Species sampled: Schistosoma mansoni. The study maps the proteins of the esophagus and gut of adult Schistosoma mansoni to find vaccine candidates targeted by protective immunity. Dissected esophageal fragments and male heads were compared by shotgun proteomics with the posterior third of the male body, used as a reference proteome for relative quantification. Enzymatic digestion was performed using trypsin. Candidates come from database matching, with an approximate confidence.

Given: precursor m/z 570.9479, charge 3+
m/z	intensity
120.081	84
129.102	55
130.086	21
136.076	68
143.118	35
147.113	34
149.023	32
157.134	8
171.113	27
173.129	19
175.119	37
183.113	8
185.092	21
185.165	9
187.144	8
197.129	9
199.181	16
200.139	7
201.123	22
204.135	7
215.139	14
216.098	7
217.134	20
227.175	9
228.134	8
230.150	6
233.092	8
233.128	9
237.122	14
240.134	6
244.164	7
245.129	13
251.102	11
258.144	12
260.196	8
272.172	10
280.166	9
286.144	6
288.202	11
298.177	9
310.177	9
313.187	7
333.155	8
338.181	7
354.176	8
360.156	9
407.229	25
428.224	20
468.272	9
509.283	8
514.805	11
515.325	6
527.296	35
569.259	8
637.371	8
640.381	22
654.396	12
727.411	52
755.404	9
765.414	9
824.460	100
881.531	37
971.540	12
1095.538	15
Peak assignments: 120.081 -> immonium F | 136.076 -> immonium Y | 129.102 -> y1-H2O+ | 147.113 -> y1+ | 407.229 -> y3+ | 130.086 -> y1-NH3+ | 1095.538 -> y9+ | 258.144 -> b3+ | 360.156 -> int. PFD | 765.414 -> y6+ | 310.177 -> y2+ | 354.176 -> b4-H2O+ | 230.150 -> a3+ | 240.134 -> b3-H2O+
Possible sequences:
#1 SGINPFDSQETKPYK (fairly high)
Monoisotopic mass: 1709.8261 Da
Precursor error: -2.4 ppm
Intensity explained: 31%
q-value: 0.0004
From protein: COP9 signalosome complex subunit 2 (G4V8G0)
Protein positions: 288-302
Precursor neutral mass: 1709.822 Da